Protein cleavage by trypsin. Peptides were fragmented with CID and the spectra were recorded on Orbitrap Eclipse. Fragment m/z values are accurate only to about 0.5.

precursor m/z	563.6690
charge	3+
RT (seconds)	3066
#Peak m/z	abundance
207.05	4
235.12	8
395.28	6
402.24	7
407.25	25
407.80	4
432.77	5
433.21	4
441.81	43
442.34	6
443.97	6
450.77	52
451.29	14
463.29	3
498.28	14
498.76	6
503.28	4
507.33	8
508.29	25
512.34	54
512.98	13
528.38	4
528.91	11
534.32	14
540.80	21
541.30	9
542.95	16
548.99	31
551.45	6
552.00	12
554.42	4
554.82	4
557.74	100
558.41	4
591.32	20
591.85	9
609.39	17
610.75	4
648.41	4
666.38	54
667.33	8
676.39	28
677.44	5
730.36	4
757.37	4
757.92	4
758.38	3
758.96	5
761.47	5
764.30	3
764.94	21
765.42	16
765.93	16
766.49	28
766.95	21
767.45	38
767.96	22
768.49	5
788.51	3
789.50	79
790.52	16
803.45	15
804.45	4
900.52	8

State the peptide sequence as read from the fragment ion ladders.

The neutral mass of the precursor (m/z 563.6690, 3+) is 1687.985 Da.

Take water plus a proton (19.018) as the start and read the y series from the C-terminus:
y1 451.29: +432.27 = K(+304.21)
y2 508.29: +57.00 = G
y3 609.39: +101.10 = T
y4 666.38: +56.99 = G
y5 803.45: +137.07 = H
y6 900.52: +97.07 = P
Intact peptide (MH+) less the final y ion: 788.47 = a stretch that the mass alone does not identify

b-ion ladder, read starting at the N-terminus, from a single proton (1.007):
b2 463.29: +462.28 = a gap consistent with A + S, or G + T, after taking off the terminal +304.21
b4 676.39: +213.10 = a gap consistent with G + R, or N + V
b5 789.50: +113.11 = L/I

Partial sequence: {462.28}{213.10}LPHGTGK[TMTpro]. Any L could be I.

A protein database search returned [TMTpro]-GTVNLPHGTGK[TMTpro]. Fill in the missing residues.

462.28 Da is [TMTpro]-GT, whose residues add up to 462.276.
213.10 Da is VN, whose residues add up to 213.111.
The peptide's calculated mass is 1687.987 Da.

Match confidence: confident
Labelled peaks: [(557.74, "prec-H2O+++"), (789.50, "b5"), (666.38, "y4"), (512.34, "b7++"), (450.77, "y6++"), (441.81, "y6-H2O++"), (676.39, "b4"), (508.29, "y2"), (540.80, "b8++"), (591.32, "b9++ or y3-H2O"), (609.39, "y3"), (790.52, "b5 isotope"), (803.45, "y5"), (451.29, "y1"), (534.32, "a3"), (498.28, "y7-H2O++"), (900.52, "y6"), (667.33, "y4 isotope"), (507.33, "y7++"), (402.24, "y5++"), (395.28, "b5++"), (677.44, "b4 isotope"), (804.45, "y5 isotope"), (463.29, "b2")]